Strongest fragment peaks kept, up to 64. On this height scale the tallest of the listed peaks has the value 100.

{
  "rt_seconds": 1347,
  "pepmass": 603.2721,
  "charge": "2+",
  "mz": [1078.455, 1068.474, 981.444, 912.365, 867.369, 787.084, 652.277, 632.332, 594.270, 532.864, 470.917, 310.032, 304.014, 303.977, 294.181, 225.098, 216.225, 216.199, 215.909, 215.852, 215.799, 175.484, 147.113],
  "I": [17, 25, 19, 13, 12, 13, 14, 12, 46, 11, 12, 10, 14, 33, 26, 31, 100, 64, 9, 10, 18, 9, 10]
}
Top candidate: HSNGQQMEFK
Probability correct: 0.99
Next best: n/a
Formula: C50H76N16O17S; Calculated monoisotopic mass: 1204.5295 Da; Mass error: +0.1 ppm; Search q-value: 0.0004; Protein: Integrin alpha V (itgav, Q3LTM3); Residues: 106-115; Order not fixed by the main ion series: N3-Q6, M7-E8
Ions assigned: 147.11 (y1), 294.18 (y2), 981.44 (y8), 1068.47 (y9), 225.10 (b2), 652.28 (b6), 912.37 (b8), 594.27 (p-H2O++)

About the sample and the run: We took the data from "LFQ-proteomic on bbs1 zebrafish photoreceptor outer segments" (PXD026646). The sample originates from Danio rerio. The sample: material: photoreceptor outer segments (retina); genotype: bbs1 knockout; time: adult, 5 months; extract: sucrose gradient enriched outer segments. Peptides were produced with trypsin as the protease. The fragmentation method was HCD, and the measurements were made on Q Exactive HF.